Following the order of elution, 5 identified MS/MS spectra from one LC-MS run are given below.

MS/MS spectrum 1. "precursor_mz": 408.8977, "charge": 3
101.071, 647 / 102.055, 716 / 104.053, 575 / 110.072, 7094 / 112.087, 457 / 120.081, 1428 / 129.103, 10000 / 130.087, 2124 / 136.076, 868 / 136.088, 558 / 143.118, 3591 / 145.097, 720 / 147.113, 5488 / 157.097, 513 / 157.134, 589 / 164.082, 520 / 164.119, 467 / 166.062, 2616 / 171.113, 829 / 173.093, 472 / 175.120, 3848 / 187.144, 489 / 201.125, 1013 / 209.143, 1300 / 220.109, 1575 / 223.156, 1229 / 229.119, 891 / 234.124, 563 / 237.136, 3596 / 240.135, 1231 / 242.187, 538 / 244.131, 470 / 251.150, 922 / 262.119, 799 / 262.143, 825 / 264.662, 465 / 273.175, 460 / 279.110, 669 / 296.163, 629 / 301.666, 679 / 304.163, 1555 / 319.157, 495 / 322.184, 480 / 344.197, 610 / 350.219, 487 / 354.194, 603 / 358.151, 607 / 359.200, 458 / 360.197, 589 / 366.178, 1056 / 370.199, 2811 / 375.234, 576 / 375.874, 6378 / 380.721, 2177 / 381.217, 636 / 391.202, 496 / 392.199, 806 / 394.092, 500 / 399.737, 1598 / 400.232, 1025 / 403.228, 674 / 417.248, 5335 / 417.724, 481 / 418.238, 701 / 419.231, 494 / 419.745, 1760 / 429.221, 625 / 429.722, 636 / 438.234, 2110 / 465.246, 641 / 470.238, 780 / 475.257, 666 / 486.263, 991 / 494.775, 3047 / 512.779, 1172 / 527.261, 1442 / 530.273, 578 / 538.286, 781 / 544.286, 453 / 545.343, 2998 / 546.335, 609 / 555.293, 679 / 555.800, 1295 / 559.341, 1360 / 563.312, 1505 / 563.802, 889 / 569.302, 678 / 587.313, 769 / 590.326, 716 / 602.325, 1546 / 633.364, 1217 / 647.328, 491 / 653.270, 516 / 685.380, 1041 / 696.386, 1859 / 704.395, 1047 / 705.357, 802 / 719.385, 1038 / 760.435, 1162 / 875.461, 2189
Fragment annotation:
175.120,y(1)
304.163,y(2)
417.248,y(3)
545.343,y(4)
273.175,y(4)^2
760.435,y(6)
380.721,y(6)^2
875.461,y(7)
438.234,y(7)^2
494.775,y(8)^2
563.312,y(9)^2
375.874,y(9)^3
237.136,b(2)
350.219,b(3)
465.246,b(4)
264.662,y(4)-NH3^2
429.722,y(7)-NH3^2
486.263,y(8)-NH3^2
209.143,a(2)
344.197,int SQK
366.178,int HID
101.071,immonium Q
102.055,immonium E
110.072,immonium H
112.087,immonium R-NH3
Rank 1: VHIDSQKLER (confidence 0.99)
Precursor error: +7.4 ppm
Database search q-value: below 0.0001
Precursor neutral mass: 1223.671 Da

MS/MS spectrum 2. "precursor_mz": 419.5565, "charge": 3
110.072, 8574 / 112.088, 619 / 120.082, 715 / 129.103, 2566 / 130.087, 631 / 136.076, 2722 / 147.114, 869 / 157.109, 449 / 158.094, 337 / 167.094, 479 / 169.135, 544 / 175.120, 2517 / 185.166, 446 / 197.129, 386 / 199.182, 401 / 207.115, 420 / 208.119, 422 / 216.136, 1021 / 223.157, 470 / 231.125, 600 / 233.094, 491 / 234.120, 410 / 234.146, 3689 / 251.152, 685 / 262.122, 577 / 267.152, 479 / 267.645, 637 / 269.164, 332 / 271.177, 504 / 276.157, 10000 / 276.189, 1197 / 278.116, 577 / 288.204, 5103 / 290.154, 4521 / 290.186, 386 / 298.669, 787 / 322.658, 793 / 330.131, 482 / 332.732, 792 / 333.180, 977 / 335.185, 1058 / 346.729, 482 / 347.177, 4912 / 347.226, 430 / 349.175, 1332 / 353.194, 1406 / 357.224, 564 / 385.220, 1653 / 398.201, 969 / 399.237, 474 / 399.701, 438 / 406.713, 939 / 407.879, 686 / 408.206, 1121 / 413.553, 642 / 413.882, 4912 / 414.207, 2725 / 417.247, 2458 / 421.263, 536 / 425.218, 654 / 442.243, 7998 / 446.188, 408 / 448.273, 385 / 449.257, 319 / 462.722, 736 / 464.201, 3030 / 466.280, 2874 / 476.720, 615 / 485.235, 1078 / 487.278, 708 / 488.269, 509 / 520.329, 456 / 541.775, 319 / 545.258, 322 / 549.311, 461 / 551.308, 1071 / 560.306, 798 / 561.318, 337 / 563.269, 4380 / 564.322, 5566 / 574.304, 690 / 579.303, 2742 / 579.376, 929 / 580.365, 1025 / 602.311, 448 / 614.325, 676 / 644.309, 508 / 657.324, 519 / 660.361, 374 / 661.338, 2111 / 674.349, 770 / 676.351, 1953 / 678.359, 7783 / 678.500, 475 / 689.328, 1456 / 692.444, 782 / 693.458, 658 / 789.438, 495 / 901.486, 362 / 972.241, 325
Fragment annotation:
175.120,y(1)
288.204,y(2)
417.247,y(3)
564.322,y(4)
678.359,y(5)
385.220,b(3)
442.243,b(4)
579.303,b(5)
290.154,b(5)^2
347.177,b(6)^2
485.235,b(8)^2
541.775,b(9)^2
157.109,y(1)-H2O
158.094,y(1)-NH3
271.177,y(2)-NH3
399.237,y(3)-H2O
661.338,y(5)-NH3
399.701,y(6)-NH3^2
425.218,b(4)-NH3
476.720,b(8)-NH3^2
357.224,a(3)
551.308,a(5)
413.553,precursor-H2O^3
413.882,precursor-NH3^3
262.122,int NF
110.072,immonium H
112.088,immonium R-NH3
120.082,immonium F
Rank 1: RVEGHNFEIR (confidence 0.99)
Precursor error: +4.4 ppm
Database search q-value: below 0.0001
Precursor neutral mass: 1255.648 Da
Probably mixed in: SKHILIVDDSK/3 at m/z 418.91, with y(1) 147.114, b(2) 216.136, y(2) 234.146, y(3) 349.175, b(3) 353.194, y(4) 464.201, b(4) 466.280, y(5) 563.269, y(6) 676.351, b(6) 692.444, y(7) 789.438

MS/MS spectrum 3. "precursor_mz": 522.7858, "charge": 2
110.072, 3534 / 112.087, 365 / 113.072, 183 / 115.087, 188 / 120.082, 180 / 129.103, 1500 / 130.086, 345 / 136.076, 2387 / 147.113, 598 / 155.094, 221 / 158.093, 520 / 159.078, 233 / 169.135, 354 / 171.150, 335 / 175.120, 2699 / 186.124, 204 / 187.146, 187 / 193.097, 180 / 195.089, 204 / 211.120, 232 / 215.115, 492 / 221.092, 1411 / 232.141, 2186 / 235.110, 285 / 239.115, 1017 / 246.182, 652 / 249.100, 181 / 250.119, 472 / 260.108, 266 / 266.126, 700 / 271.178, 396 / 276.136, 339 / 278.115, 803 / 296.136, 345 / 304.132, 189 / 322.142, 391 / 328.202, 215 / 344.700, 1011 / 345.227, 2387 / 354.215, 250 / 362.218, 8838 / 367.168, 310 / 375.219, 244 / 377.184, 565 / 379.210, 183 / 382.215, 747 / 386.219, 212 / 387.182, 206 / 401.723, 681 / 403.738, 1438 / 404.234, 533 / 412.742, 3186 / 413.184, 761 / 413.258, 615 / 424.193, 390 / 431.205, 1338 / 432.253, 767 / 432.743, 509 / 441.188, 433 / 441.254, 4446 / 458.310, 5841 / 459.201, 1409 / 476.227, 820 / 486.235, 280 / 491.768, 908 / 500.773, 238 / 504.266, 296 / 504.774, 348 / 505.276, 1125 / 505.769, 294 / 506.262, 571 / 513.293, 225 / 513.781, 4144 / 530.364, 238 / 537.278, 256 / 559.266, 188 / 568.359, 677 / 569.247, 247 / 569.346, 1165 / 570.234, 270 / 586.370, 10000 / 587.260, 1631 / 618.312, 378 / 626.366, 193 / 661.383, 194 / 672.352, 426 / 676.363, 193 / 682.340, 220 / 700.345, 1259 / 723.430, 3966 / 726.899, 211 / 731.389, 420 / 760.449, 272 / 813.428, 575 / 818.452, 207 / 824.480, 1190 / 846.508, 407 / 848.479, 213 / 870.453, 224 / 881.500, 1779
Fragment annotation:
175.120,y(1)
232.141,y(2)
345.227,y(3)
458.310,y(4)
586.370,y(5)
723.430,y(6)
362.218,y(6)^2
824.480,y(7)
412.742,y(7)^2
881.500,y(8)
441.254,y(8)^2
221.092,b(2)
322.142,b(3)
459.201,b(4)
587.260,b(5)
700.345,b(6)
813.428,b(7)
870.453,b(8)
158.093,y(1)-NH3
215.115,y(2)-NH3
328.202,y(3)-NH3
569.346,y(5)-NH3
403.738,y(7)-H2O^2
432.743,y(8)-NH3^2
304.132,b(3)-H2O
441.188,b(4)-H2O
569.247,b(5)-H2O
570.234,b(5)-NH3
682.340,b(6)-H2O
193.097,a(2)
431.205,a(4)
559.266,a(5)
672.352,a(6)
513.781,precursor-H2O^2
159.078,int GT
211.120,int TH-CO
239.115,int TH
266.126,int HQ
296.136,int GTH
379.210,int HQI
424.193,int GTHQ
110.072,immonium H
112.087,immonium R-NH3
136.076,immonium Y
Rank 1: YGTHQIIGR (confidence 0.99)
Precursor error: +5.6 ppm
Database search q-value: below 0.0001
Precursor neutral mass: 1043.557 Da

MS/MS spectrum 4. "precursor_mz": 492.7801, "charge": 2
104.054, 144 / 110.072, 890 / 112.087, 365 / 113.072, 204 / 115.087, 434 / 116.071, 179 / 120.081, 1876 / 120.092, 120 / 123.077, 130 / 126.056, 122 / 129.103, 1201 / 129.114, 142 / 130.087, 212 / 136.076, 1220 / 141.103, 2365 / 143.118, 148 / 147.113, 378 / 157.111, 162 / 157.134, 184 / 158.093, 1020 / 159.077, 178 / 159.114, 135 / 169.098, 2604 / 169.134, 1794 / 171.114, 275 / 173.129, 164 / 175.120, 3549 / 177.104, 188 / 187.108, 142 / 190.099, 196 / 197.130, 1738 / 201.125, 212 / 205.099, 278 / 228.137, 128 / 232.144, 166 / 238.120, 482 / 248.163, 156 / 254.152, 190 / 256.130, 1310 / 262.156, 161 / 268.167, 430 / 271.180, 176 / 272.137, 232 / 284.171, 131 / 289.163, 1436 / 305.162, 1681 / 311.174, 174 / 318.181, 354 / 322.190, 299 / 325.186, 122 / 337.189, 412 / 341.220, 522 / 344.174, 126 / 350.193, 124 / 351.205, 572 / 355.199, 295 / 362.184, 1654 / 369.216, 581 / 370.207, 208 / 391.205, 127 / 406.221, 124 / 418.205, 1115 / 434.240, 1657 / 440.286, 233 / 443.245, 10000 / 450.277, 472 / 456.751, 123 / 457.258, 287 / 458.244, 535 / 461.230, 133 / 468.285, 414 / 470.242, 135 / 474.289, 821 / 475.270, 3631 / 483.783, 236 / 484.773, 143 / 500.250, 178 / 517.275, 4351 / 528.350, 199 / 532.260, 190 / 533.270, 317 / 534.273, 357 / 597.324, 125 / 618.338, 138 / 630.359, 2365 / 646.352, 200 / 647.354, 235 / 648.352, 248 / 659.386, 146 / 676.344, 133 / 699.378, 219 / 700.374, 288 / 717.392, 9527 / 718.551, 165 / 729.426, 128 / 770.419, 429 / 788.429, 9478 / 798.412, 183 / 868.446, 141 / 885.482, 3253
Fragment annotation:
175.120,y(1)
289.163,y(2)
418.205,y(3)
517.275,y(4)
630.359,y(5)
717.392,y(6)
788.429,y(7)
885.482,y(8)
443.245,y(8)^2
197.130,b(2)
268.167,b(3)
355.199,b(4)
468.285,b(5)
158.093,y(1)-NH3
272.137,y(2)-NH3
500.250,y(4)-NH3
699.378,y(6)-H2O
350.193,y(6)-H2O^2
770.419,y(7)-H2O
434.240,y(8)-H2O^2
337.189,b(4)-H2O
450.277,b(5)-H2O
169.134,a(2)
440.286,a(5)
141.103,int PA-CO
159.077,int AS
169.098,int PA
173.129,int SI-CO
201.125,int SI
238.120,int PAS-H2O
256.130,int PAS
369.216,int PASI
597.324,int PASIVE
112.087,immonium R-NH3
129.114,immonium R
Rank 1: VPASIVENR (confidence 0.99)
Precursor error: +5.7 ppm
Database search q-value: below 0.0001
Precursor neutral mass: 983.546 Da

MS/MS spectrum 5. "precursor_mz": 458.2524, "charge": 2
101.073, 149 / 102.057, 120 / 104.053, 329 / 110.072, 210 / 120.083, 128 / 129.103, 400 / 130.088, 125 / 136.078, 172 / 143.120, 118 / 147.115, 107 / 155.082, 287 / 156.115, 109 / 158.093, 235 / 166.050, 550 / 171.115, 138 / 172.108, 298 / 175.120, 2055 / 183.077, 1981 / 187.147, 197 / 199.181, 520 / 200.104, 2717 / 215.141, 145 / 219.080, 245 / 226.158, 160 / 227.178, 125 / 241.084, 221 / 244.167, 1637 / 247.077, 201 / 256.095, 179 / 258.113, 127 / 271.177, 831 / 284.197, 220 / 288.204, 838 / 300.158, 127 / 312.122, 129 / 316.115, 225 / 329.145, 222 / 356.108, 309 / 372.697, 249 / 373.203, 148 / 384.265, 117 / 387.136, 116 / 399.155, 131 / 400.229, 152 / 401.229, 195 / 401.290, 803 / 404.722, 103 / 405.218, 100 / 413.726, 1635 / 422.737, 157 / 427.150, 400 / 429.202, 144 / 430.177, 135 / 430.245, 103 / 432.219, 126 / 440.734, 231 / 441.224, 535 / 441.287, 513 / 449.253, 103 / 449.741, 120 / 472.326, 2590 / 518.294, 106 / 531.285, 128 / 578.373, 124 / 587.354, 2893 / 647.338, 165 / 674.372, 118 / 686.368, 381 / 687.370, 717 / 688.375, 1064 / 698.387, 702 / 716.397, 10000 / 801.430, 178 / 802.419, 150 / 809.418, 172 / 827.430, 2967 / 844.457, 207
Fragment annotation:
175.120,y(1)
288.204,y(2)
401.290,y(3)
472.326,y(4)
587.354,y(5)
716.397,y(6)
844.457,y(7)
200.104,b(2)
329.145,b(3)
158.093,y(1)-NH3
271.177,y(2)-NH3
384.265,y(3)-NH3
698.387,y(6)-H2O
827.430,y(7)-NH3
413.726,y(7)-H2O^2
183.077,b(2)-NH3
312.122,b(3)-NH3
427.150,b(4)-NH3
172.108,a(2)
449.741,precursor-NH3^2
199.181,int LL-CO
227.178,int LL
300.158,int DAL
316.115,int EDA
429.202,int EDAL
101.073,immonium Q
102.057,immonium E
Rank 1: AQEDALLR (confidence 0.99)
Precursor error: +8.8 ppm
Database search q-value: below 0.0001
Precursor neutral mass: 914.490 Da

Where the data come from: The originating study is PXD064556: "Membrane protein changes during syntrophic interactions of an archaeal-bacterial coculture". Organisms in this study: Nitratidesulfovibrio vulgaris str. Hildenborough and Methanococcus maripaludis S2. The study examines how membrane proteins change when the methanogenic archaeon Methanococcus maripaludis grows in syntrophic coculture with the bacterium Desulfovibrio vulgaris. Monocultures of each partner and cocultures were grown anaerobically in CCMA medium to stationary phase, in 5 biological replicates each, and analysed by label-free proteomics. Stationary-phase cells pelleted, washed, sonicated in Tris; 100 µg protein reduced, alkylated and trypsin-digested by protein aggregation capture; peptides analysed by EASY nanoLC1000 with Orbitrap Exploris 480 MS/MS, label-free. Conditions of this sample: material: whole cells; medium: CCMA medium, anaerobic, 37 °C; time: stationary phase. The sample was digested using trypsin. The measurements used Orbitrap Exploris 480 as the mass spectrometer and HCD for fragmentation.